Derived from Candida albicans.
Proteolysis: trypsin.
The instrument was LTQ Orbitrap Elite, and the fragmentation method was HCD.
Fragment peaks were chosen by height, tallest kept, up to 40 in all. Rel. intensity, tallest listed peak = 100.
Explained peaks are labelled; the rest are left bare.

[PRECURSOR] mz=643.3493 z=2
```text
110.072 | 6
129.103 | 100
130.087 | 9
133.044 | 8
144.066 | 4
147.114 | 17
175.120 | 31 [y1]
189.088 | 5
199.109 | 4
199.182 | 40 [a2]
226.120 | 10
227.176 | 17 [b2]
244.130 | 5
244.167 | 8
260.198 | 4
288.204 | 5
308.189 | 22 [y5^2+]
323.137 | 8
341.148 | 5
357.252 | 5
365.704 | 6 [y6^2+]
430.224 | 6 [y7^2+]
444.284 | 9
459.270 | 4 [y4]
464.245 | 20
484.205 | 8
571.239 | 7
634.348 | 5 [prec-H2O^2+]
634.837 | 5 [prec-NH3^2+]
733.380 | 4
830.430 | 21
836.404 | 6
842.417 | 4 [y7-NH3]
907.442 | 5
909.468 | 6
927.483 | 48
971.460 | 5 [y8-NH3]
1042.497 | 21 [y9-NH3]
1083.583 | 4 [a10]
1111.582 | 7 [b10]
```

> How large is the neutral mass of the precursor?
1284.684 Da, from (m/z − 1.00728) × 2.

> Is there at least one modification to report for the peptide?
No modification to report.

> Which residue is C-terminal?
The residue is arginine (R).

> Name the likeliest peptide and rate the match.
LIAEEDRNVAR, very strong

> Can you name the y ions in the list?
y1, y4, y5, y6 and y7.